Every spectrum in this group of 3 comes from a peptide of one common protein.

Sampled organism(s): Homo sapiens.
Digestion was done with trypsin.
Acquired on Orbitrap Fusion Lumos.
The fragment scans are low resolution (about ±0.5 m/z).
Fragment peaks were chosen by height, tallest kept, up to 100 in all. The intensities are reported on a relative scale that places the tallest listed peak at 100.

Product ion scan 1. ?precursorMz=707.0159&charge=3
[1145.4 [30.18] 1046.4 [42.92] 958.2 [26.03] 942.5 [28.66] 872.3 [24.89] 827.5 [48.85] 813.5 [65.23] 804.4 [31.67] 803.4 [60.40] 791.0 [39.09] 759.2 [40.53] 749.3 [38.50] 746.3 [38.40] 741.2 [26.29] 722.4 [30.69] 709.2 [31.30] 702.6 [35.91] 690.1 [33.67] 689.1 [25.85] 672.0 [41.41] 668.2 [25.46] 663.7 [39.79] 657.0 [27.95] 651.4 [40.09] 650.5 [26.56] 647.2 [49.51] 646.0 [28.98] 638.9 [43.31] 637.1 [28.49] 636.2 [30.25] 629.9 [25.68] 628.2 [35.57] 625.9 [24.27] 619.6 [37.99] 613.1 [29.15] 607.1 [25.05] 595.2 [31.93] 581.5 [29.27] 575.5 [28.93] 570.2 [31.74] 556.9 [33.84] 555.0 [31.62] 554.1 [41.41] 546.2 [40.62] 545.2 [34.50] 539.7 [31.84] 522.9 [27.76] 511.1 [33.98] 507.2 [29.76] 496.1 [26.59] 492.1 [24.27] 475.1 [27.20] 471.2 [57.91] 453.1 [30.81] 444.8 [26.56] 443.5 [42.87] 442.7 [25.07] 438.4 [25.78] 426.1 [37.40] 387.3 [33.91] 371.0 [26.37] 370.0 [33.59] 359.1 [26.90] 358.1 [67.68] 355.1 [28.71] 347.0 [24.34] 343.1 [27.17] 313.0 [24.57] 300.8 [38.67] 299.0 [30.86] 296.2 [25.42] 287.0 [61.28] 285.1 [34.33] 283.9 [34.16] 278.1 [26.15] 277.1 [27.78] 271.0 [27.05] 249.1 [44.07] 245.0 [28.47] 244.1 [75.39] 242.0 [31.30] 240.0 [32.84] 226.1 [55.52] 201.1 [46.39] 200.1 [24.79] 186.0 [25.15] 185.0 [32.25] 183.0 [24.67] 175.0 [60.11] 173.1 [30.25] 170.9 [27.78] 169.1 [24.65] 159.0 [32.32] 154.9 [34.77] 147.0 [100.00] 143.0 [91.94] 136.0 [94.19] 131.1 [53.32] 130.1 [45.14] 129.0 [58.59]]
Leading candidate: SAQALVEQM(+15.99)VNEGVNADSIK
Match probability: 99%
Next best: none in contention
Fragment ions: y1 (147.0), y6 (647.2), y7 (746.3), y8 (803.4), y10 (1046.4), b2 (159.0), b3 (287.0), b4 (358.1), b5 (471.2), b6 (570.2), y1-H2O (129.0), a2 (131.1), y8 isotope (804.4)

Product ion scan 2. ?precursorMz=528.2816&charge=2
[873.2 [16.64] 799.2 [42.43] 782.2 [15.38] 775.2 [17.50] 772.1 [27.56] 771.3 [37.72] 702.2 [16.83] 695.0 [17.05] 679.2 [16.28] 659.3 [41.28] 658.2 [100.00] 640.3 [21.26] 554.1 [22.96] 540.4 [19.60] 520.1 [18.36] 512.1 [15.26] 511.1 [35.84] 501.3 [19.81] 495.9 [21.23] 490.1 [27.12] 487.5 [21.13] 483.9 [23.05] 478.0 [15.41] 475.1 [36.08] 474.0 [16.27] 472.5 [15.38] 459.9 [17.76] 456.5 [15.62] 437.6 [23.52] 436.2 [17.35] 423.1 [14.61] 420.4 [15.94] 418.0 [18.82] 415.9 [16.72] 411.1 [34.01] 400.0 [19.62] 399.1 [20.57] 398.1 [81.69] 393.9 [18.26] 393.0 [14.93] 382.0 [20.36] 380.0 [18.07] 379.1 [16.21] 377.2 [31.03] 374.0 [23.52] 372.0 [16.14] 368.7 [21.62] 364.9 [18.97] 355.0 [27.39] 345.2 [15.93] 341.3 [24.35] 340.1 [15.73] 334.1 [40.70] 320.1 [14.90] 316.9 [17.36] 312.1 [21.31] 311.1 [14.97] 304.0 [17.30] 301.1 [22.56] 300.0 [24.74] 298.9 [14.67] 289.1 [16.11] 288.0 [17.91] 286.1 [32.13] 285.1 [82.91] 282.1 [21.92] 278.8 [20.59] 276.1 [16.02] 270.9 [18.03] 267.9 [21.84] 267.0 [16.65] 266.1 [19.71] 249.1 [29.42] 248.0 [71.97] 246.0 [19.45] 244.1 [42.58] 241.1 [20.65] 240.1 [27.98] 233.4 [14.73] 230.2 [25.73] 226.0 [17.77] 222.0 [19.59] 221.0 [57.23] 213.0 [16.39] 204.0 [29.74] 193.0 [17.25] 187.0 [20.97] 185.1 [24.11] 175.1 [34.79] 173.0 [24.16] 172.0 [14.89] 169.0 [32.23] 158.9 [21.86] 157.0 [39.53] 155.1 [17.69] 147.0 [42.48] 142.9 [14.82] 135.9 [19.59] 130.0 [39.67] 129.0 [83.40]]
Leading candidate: M(+15.99)HLPALETK
Match probability: 99%
Next best: none in contention
Fragment ions: y1 (147.0), y2 (248.0), y3 (377.2), y4 (490.1), y6 (658.2), y7 (771.3), b2 (285.1), b3 (398.1), b6 (679.2), y1-H2O (129.0), b3-H2O (380.0), b3 isotope (399.1), y6 isotope (659.3)

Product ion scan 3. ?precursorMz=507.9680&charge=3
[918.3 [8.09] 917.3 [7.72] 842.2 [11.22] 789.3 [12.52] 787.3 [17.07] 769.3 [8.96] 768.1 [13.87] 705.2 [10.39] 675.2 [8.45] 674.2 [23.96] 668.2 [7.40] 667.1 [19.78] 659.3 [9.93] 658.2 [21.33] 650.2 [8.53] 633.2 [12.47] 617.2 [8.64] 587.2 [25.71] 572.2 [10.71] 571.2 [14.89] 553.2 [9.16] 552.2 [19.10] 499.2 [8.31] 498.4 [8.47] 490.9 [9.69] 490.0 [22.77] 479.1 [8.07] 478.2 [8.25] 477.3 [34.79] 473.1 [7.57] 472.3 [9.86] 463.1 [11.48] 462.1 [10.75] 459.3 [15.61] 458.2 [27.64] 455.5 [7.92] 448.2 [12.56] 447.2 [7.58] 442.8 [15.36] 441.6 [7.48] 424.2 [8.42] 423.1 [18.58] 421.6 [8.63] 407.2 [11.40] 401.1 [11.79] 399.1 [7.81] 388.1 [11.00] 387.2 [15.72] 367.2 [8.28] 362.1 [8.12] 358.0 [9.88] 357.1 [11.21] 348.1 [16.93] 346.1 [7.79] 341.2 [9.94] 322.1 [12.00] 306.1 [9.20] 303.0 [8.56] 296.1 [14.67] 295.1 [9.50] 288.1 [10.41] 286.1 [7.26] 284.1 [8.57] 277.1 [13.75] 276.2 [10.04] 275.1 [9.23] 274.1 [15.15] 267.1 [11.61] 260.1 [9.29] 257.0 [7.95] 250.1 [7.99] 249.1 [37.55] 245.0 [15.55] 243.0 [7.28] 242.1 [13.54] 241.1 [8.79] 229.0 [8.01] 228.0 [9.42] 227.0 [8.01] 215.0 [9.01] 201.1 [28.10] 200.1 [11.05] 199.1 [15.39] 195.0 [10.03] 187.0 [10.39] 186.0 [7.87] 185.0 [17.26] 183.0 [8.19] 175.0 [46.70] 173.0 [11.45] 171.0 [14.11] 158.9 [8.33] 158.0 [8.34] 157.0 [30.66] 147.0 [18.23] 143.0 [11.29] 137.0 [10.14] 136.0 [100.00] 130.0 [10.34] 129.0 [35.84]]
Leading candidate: LYSLKQDLLSTLK
Match probability: 99%
Next best: none in contention
Fragment ions: y1 (147.0), y2 (260.1), y4 (448.2), y6 (674.2), y7 (789.3), y8 (917.3), b2 (277.1), b4 (477.3), b6 2+ (367.2), y1-H2O (129.0), b3-H2O (346.1), a2 (249.1), Imm-Y (136.0), b4 isotope (478.2), y6 isotope (675.2)

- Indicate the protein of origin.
  Dystrophin (DMD, P11532).